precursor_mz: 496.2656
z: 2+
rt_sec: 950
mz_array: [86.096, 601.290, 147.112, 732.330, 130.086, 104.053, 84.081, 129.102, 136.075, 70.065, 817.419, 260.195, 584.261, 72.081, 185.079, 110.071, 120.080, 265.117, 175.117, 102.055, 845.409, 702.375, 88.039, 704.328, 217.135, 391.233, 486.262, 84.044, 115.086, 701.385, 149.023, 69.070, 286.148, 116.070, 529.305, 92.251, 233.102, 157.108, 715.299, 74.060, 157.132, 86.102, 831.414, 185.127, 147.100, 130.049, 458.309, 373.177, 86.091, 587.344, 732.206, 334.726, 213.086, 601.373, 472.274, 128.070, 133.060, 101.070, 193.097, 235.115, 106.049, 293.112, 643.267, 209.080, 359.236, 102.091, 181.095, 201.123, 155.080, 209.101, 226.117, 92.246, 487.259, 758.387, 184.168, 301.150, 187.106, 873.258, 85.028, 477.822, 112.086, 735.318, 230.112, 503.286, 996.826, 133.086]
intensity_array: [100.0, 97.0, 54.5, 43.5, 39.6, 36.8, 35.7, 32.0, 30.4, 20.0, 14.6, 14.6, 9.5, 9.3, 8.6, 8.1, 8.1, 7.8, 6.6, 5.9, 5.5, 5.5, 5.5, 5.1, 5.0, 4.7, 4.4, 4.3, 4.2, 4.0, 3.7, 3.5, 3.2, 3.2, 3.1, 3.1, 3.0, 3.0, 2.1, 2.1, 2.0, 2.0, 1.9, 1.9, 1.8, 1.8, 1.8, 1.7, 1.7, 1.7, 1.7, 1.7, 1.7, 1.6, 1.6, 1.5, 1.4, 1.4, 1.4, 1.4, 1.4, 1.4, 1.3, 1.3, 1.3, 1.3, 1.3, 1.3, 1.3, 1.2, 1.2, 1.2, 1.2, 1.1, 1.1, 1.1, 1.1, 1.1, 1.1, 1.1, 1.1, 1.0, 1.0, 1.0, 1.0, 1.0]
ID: RESLDMIK, almost certain, 98%
Formula: C41H74N12O14S
Bond coverage: 6 of 7
Observed mass: 990.517 Da
Peak assignments:
* 147.11 = y1+
* 260.20 = y2+
* 391.23 = y3+
* 286.15 = b2+
* 373.18 = b3+
* 486.26 = b4+
* 601.29 = b5+
* 301.15 = b5++
* 732.33 = b6+
* 845.41 = b7+
* 129.10 = y1-H2O+
* 130.09 = y1-NH3+
* 817.42 = y7-H2O+
* 584.26 = b5-NH3+
* 715.30 = b6-NH3+
* 487.26 = p-H2O++
* 201.12 = internal-SL
* 84.04 = immonium E-H2O
* 84.08 = immonium K-NH3
* 86.10 = immonium L/I
* 88.04 = immonium D
* 102.06 = immonium E
* 104.05 = immonium M
* 112.09 = immonium R-NH3

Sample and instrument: enzyme=trypsin. The method of fragmentation was HCD.